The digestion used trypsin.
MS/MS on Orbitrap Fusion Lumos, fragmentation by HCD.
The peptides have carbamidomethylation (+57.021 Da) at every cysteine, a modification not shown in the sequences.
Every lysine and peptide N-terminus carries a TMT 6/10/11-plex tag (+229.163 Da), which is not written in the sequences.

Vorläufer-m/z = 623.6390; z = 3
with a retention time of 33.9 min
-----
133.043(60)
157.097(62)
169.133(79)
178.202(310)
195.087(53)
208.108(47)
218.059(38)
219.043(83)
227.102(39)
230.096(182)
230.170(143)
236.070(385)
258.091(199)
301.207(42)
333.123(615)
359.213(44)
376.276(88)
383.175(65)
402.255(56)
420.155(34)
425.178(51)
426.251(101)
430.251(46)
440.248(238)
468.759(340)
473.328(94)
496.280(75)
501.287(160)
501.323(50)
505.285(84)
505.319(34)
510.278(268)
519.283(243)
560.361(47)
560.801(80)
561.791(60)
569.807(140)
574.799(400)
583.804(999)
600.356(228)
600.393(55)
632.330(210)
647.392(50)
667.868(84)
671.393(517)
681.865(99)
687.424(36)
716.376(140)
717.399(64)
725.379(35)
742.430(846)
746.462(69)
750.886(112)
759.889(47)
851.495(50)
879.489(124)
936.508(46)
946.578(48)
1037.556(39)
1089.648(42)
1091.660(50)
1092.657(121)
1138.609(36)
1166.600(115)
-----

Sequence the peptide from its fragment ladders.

At charge 3+, a precursor m/z of 623.6390 gives a neutral mass of 1867.895 Da.

Reading from the C-terminal end, the y series starts at water plus a proton (19.018):
y2 236.070: +217.052 = perhaps C(+57.02) + G (order unknown)
y3 333.123: +97.053 = P
y4 420.155: +87.032 = S
End of the y ladder to MH+: 1448.75 = a stretch that the mass alone does not identify

b series (read from the N-terminus; start 1.007, a proton):
b1 359.213: +358.206 = E with the terminal +229.16
b2 430.251: +71.038 = A
b3 501.287: +71.036 = A
b4 600.356: +99.069 = V
b5 671.393: +71.037 = A
b6 742.430: +71.037 = A
b7 879.489: +137.059 = H
b8 936.508: +57.019 = G
b9 1037.556: +101.048 = T
b10 1166.600: +129.044 = E

From b 1166.600, y 420.155 and the neutral mass: 283.15 = a stretch that the mass alone does not identify

These singly charged ions give only part of the sequence: EAAVAAHGTE<gap 283.15>SP<gap 217.052>.

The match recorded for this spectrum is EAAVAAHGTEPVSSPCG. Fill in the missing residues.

283.15: PVS, 283.153 by calculation
217.052: C[Carbamidomethyl]G, 217.052 by calculation
The whole peptide comes to 1867.894 Da, against 1867.895 measured.

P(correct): 99%
Identified fragments: C(cam) immonium at 133.043, int(HG) at 195.087, y2-H2O at 218.059, int(EP) at 227.102, int(PC-CO) at 230.096, cleaved tag at 230.170, y2 at 236.070, int(PC) at 258.091, y3 at 333.123, b1 at 359.213, a2 at 402.255, y4 at 420.155, int(HGTE) at 425.178, b2 at 430.251, b7^2+ at 440.248, b8^2+ at 468.759, b3 at 501.287, b9-H2O^2+ at 510.278, b9^2+ at 519.283, b10-H2O^2+ at 574.799, b10^2+ at 583.804, b4 at 600.356, b11^2+ at 632.330, b5 at 671.393, b12^2+ at 681.865, b13-H2O^2+ at 716.376, b13^2+ at 725.379, b6 at 742.430, b14-H2O^2+ at 759.889, a7 at 851.495, b7 at 879.489, b8 at 936.508, b9 at 1037.556, a10 at 1138.609, b10 at 1166.600